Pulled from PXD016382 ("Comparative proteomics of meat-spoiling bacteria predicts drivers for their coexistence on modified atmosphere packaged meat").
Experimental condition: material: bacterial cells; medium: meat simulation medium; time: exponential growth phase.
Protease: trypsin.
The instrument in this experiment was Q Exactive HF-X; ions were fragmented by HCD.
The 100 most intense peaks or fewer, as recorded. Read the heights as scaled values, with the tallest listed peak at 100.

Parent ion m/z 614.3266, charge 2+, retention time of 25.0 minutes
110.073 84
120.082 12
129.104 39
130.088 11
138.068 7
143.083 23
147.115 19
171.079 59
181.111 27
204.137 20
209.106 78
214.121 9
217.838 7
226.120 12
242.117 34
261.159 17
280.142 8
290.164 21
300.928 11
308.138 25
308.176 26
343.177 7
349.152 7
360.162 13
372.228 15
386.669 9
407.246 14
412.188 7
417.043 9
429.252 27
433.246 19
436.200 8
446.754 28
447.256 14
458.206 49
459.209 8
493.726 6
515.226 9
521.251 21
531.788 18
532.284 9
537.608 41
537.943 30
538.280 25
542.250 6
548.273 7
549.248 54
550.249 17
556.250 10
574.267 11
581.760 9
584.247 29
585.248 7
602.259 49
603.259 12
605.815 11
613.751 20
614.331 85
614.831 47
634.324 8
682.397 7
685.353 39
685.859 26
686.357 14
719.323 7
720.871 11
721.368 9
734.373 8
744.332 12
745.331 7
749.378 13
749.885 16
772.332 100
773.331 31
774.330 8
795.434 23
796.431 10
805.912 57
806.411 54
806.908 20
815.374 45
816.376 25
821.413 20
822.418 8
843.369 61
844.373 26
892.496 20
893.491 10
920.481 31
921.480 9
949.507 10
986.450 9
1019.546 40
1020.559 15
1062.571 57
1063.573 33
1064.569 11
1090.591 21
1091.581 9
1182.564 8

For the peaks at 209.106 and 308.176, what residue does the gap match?
The gap amounts to 99.070; the matching residue is valine (V) at residue mass 99.068.

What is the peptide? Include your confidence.
HAVVSSVDTANK 99%

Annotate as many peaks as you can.
110.073: Imm-H
129.104: y1-H2O
130.088: y1-NH3
147.115: y1
181.111: a2
209.106: b2
261.159: y2
290.164: b3-H2O
308.176: b3
407.246: b4
433.246: y4
548.273: y5
605.815: precursor-NH3²⁺
614.331: precursor²⁺
614.831: precursor²⁺ isotope
734.373: y7
821.413: y8
822.418: y8 isotope
920.481: y9
921.480: y9 isotope
1019.546: y10
1020.559: y10 isotope
1090.591: y11

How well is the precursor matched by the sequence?
Since the calculated m/z is 614.3200, the error works out to +10.7 ppm.

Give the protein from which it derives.
Preprotein translocase subunit YajC (yajC, A0AB35FX88, Leuconostoc gelidum), residues 50 to 61; number of other genes with the same peptide: 1.

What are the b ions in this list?
b2, b3 and b4.